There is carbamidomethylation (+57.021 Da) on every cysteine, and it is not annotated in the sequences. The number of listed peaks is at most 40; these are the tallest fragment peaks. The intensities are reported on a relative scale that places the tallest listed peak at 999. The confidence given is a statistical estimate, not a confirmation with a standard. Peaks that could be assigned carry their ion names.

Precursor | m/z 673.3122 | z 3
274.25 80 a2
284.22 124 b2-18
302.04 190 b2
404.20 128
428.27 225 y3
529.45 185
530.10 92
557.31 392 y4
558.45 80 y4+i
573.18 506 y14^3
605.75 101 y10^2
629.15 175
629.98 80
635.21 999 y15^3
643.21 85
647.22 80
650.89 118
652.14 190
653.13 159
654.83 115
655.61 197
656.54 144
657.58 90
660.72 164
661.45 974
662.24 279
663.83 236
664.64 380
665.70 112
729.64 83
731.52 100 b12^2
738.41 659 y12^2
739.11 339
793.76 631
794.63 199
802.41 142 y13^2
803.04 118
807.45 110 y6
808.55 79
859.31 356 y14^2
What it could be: {"DWIQHQNTSTHIESCR(+6)": 0.90}
Mods: a heavy SILAC label on R16
Chemical formula: C77[13C]6H126N28O29S
Calculated monoisotopic mass: 2016.9168 Da
Precursor error: -1.0 ppm
Backbone bonds with an ion: 8 of 15
Neutral mass: 2016.915 Da

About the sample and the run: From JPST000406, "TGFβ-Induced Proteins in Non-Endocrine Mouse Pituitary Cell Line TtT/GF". Species sampled: Mus musculus. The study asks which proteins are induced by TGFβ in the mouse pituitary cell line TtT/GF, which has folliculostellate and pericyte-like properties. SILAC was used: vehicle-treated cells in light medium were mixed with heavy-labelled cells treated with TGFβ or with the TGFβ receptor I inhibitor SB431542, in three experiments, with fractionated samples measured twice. The sample: strain: TtT/GF; material: cultured cells; silac mix: vehicle (light) and SB431542 TGFβ receptor I inhibitor (heavy); fraction: fraction 24. Peptides were produced with trypsin as the protease. Mass spectrometer used: LTQ Orbitrap. Low-resolution MS/MS; allow 0.5 m/z on fragment masses.